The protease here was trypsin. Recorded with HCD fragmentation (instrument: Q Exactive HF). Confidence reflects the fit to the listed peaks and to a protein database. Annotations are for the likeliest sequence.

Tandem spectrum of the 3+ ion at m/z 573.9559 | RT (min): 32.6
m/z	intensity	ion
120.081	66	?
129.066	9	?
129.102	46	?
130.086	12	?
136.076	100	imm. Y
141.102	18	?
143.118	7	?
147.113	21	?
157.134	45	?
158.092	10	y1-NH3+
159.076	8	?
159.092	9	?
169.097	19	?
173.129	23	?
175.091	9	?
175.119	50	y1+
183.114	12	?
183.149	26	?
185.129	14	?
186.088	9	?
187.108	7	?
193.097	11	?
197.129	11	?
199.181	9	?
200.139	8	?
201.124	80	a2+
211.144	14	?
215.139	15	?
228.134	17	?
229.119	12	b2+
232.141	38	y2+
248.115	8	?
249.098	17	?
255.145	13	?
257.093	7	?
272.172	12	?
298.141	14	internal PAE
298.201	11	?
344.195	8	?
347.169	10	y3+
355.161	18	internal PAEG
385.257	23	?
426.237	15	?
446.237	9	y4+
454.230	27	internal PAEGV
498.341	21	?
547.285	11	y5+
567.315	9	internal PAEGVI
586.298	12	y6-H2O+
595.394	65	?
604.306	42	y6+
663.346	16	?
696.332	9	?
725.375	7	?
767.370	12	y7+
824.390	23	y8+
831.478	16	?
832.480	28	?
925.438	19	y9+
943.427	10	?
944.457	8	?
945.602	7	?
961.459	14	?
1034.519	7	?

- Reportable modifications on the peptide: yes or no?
  None to report.

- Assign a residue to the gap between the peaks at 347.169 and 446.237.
  That is a gap of 99.068, so it matches valine (V) (residue mass 99.068).

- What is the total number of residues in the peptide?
  17 residues.

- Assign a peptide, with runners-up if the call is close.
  {"DLPAEGVITGYGTVDGR": "99%"}

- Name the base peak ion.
  mz=136.076; ion=imm. Y; description=the immonium ion of tyrosine

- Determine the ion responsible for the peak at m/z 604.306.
  What appears at m/z 604.306 is y6+, namely the last 6 residues (GTVDGR), charge 1+.